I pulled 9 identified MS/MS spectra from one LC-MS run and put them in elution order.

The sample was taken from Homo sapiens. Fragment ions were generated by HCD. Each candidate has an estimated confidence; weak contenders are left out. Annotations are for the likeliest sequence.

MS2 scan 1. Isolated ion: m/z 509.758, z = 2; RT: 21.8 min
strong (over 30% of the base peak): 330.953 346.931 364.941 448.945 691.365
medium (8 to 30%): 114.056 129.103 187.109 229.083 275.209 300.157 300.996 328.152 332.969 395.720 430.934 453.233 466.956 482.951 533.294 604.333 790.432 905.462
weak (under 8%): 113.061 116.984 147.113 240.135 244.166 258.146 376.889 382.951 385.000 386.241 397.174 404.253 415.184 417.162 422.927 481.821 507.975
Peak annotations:
147.113,y1
275.209,y2
404.253,y3
533.294,y4
604.333,y5
691.365,y6
790.432,y7
395.720,y7^2
905.462,y8
453.233,y8^2
114.056,b1
229.083,b2
328.152,b3
415.184,b4
129.103,y1-H2O
386.241,y3-H2O
258.146,y4-H2O^2
397.174,b4-H2O
300.157,a3
187.109,internal VS
417.162,internal SAEE
Leading candidate: (ac)-ADVSAEEKK (99%)
From protein: Ubiquitin-associated domain-containing protein 1 (UBAC1, Q9BSL1) | Organism: Homo sapiens

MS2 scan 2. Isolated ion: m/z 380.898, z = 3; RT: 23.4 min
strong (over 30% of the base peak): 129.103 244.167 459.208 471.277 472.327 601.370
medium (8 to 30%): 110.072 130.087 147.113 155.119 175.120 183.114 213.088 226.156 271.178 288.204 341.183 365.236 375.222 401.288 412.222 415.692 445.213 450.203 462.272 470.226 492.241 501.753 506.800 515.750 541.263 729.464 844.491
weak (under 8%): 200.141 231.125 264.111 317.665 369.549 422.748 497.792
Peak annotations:
175.120,y1
288.204,y2
401.288,y3
472.327,y4
601.370,y5
729.464,y6
365.236,y6^2
844.491,y7
422.748,y7^2
471.277,y8^2
506.800,y9^2
200.141,b2
412.222,b4
271.178,y2-NH3
462.272,y8-H2O^2
497.792,y9-H2O^2
183.114,b2-NH3
375.222,prec-NH3^3
213.088,internal PD
341.183,internal PDK
470.226,internal PDKE
541.263,internal PDKEA
Leading candidate: KAPDKEAILR (99%)
From protein: Ubiquitin-associated domain-containing protein 1 (UBAC1, Q9BSL1) | Organism: Homo sapiens

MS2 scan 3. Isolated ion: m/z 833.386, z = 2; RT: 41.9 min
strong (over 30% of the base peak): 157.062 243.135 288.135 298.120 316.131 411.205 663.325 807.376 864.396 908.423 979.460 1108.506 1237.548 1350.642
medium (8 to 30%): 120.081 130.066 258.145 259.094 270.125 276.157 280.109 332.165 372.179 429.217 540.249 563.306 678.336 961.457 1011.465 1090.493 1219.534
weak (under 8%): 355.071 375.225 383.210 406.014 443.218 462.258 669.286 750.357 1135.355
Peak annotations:
276.157,y2
375.225,y3
462.258,y4
563.306,y5
678.336,y6
807.376,y7
908.423,y8
979.460,y9
1108.506,y10
1237.548,y11
1350.642,y12
316.131,b2
429.217,b3
258.145,y2-H2O
961.457,y9-H2O
1090.493,y10-H2O
1219.534,y11-H2O
298.120,b2-H2O
411.205,b3-H2O
540.249,b4-H2O
669.286,b5-H2O
288.135,a2
243.135,internal LE
259.094,internal EE
372.179,internal LEE
443.218,internal LEEA
Leading candidate: EWLEEATEDTSVEK (99%)
From protein: Ubiquitin-associated domain-containing protein 1 (UBAC1, Q9BSL1) | Organism: Homo sapiens

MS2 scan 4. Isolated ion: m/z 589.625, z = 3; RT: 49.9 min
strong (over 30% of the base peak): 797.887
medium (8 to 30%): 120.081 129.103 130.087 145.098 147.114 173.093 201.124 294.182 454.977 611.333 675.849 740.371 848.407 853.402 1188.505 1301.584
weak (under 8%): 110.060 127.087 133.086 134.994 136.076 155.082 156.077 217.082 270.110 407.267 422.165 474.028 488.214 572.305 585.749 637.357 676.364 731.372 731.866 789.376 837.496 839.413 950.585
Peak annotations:
147.114,y1
294.182,y2
407.267,y3
637.357,y5
611.333,y10^2
675.849,y11^2
740.371,y12^2
797.887,y13^2
848.407,y14^2
173.093,b2
129.103,y1-H2O
130.087,y1-NH3
731.372,y12-H2O^2
731.866,y12-NH3^2
789.376,y13-NH3^2
839.413,y14-H2O^2
155.082,b2-H2O
270.110,b3-H2O
145.098,a2
217.082,internal TD
120.081,Imm-F
Leading candidate: ATDEEARDELTEIFK (99%)
From protein: Ubiquitin-associated domain-containing protein 1 (UBAC1, Q9BSL1) | Organism: Homo sapiens

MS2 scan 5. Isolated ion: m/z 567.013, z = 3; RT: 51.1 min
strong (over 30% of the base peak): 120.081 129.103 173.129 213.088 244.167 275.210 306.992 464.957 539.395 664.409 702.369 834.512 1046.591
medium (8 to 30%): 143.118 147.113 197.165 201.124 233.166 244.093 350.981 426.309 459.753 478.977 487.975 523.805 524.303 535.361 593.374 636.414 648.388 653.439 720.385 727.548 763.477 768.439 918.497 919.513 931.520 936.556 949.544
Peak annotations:
147.113,y1
275.210,y2
535.361,y4
664.409,y5
763.477,y6
834.512,y7
949.544,y8
1046.591,y9
523.805,y9^2
426.309,b4
539.395,b5
653.439,b6
936.556,b9
129.103,y1-H2O
931.520,y8-H2O
636.414,b6-NH3
213.088,internal PD
120.081,Imm-F
524.303,y9^2 13C
Leading candidate: KLLALNPDAVELFKK (99%)
From protein: Ubiquitin-associated domain-containing protein 1 (UBAC1, Q9BSL1) | Organism: Homo sapiens

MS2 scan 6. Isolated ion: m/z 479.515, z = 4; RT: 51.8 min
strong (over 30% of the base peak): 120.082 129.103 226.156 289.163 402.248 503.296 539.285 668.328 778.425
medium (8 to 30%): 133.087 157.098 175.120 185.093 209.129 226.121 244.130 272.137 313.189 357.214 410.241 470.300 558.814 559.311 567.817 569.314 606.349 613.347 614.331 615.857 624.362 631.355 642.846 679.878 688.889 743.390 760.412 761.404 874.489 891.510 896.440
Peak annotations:
175.120,y1
289.163,y2
402.248,y3
503.296,y4
631.355,y5
778.425,y6
891.510,y7
624.362,y10^2
272.137,y2-NH3
613.347,y5-H2O
614.331,y5-NH3
760.412,y6-H2O
761.404,y6-NH3
874.489,y7-NH3
559.311,y9-NH3^2
615.857,y10-NH3^2
679.878,y11-NH3^2
569.314,internal PVMLQ
120.082,Imm-F
Leading candidate: (ac)-GPVMLQISRIFQTLNR (90%)
From protein: Ubiquitin-associated domain-containing protein 1 (UBAC1, Q9BSL1) | Organism: Homo sapiens

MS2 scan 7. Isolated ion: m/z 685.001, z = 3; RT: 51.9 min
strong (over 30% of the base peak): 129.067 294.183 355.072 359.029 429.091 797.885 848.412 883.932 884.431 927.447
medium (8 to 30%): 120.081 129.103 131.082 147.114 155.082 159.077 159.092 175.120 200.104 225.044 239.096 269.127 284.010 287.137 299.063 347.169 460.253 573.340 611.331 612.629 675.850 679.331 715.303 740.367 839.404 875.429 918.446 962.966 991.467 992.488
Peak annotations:
147.114,y1
294.183,y2
611.331,y10^2
675.850,y11^2
740.367,y12^2
797.885,y13^2
848.412,y14^2
883.932,y15^2
927.447,y16^2
962.966,y17^2
991.467,y18^2
129.067,b2
200.104,b3
287.137,b4
129.103,y1-H2O
839.404,y14-H2O^2
918.446,y16-H2O^2
269.127,b4-H2O
679.331,prec-NH3^3
131.082,internal AS-CO
159.077,internal AS
120.081,Imm-F
884.431,y15^2 13C
Leading candidate: AGASATDEEARDELTEIFK (99%)
From protein: Ubiquitin-associated domain-containing protein 1 (UBAC1, Q9BSL1) | Organism: Homo sapiens

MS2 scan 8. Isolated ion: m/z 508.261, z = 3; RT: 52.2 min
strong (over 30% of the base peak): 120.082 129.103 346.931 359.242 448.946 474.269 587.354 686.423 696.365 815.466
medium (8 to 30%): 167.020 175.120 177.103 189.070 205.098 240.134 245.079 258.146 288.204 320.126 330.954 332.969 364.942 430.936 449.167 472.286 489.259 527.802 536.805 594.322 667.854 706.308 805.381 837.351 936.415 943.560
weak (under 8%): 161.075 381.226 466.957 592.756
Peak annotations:
175.120,y1
288.204,y2
359.242,y3
474.269,y4
587.354,y5
686.423,y6
815.466,y7
943.560,y8
472.286,y8^2
536.805,y9^2
594.322,y10^2
667.854,y11^2
696.365,y12^2
189.070,b2
837.351,b7
936.415,b8
527.802,y9-H2O^2
161.075,a2
177.103,internal GF-CO
205.098,internal GF
240.134,internal EK-H2O
245.079,internal DE
258.146,internal EK
320.126,internal GFD
449.167,internal GFDE
120.082,Imm-F
Leading candidate: MGFDEKEVIDALR (99%)
From protein: Ubiquitin-associated domain-containing protein 1 (UBAC1, Q9BSL1) | Organism: Homo sapiens

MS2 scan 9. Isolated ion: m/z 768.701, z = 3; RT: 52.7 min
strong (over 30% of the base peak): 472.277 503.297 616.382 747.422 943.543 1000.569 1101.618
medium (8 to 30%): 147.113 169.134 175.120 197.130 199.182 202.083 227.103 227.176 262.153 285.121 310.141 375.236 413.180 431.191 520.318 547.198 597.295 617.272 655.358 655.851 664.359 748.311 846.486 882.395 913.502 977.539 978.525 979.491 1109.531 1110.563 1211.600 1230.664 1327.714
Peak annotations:
175.120,y1
262.153,y2
375.236,y3
503.297,y4
616.382,y5
747.422,y6
846.486,y7
943.543,y8
472.277,y8^2
1000.569,y9
1101.618,y10
1230.664,y11
1327.714,y12
664.359,y12^2
202.083,b2
431.191,b4
617.272,b5
748.311,b6
655.358,y12-H2O^2
655.851,y12-NH3^2
285.121,b3-H2O
413.180,b4-H2O
169.134,internal PV-CO
197.130,internal PV
227.103,internal PE
547.198,internal WMND
Leading candidate: NSTQWMNDPETGPVMLQISR (99%)
From protein: Ubiquitin-associated domain-containing protein 1 (UBAC1, Q9BSL1) | Organism: Homo sapiens